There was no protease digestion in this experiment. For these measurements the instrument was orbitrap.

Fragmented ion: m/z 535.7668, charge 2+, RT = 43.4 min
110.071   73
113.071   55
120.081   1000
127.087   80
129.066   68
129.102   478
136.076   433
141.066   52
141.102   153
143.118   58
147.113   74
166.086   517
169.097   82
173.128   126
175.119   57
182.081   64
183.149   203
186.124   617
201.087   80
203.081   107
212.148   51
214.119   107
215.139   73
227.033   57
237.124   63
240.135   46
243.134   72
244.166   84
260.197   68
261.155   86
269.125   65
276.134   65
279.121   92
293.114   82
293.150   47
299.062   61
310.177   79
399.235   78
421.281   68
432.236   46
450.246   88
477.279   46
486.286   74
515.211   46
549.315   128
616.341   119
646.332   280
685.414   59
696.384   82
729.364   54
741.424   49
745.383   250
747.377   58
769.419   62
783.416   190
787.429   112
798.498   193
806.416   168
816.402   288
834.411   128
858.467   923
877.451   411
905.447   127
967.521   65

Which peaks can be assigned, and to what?
166.086: y1
237.124: y2
276.134: b2
432.236: b3
646.332: b5
747.377: b6
834.411: b7
905.447: b8
729.364: b6-H2O
816.402: b7-H2O
806.416: a7
877.451: a8
120.081: F immonium

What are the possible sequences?
FQRVDTSAF
Chance of being right: 99%
Likely co-fragmented peptide: GTQSFVFQR, 2+, precursor 535.27. Ions: y1 175.119, y3 450.246, y4 549.315, y5 696.384, y6 783.416